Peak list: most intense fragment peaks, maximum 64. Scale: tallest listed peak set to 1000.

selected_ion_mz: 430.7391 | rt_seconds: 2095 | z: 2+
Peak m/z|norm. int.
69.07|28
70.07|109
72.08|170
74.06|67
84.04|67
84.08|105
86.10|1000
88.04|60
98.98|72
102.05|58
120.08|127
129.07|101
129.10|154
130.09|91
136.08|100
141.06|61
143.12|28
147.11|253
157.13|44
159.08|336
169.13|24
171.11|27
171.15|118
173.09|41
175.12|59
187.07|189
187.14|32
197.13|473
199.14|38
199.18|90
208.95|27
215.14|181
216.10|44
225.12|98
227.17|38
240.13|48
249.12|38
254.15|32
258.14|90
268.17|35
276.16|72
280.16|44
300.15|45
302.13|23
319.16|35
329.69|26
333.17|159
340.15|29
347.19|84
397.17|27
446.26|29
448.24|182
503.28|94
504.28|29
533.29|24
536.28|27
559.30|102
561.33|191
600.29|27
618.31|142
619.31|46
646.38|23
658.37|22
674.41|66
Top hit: DAIITAEK, 0.99
Elemental formula: C37H65N9O14 | Calculated monoisotopic mass: 859.4651 Da | Share of listed intensity explained: 63% | Organism: Saccharomyces cerevisiae | Stretches of unproven order: D1-A2
Assignments:
| m/z | ion |
|---|---|
| 74.06 | immonium T |
| 84.04 | immonium E-H2O |
| 84.08 | immonium K-NH3 |
| 86.10 | immonium L/I |
| 88.04 | a1 |
| 102.05 | immonium E |
| 129.10 | y1-H2O |
| 130.09 | y1-NH3 |
| 147.11 | y1 |
| 159.08 | a2 |
| 173.09 | internal-TA |
| 187.07 | b2 |
| 187.14 | internal-IT-CO |
| 197.13 | internal-IT-H2O |
| 199.18 | internal-II-CO |
| 215.14 | internal-IT |
| 227.17 | internal-II |
| 258.14 | y2-H2O |
| 276.16 | y2 |
| 300.15 | b3 |
| 302.13 | internal-TAE |
| 347.19 | y3 |
| 448.24 | y4 |
| 561.33 | y5 |
| 674.41 | y6 |

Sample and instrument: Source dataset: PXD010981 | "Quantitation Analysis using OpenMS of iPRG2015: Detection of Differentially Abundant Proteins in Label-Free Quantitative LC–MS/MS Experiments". The origin of the sample is Saccharomyces cerevisiae. Sample conditions: strain: S288c (ATCC 204508); material: tryptic digest of whole cells with spiked-in protein digests; spike-in mixture: sample 1. The protease here was trypsin. Instrument and fragmentation method: Q Exactive, HCD.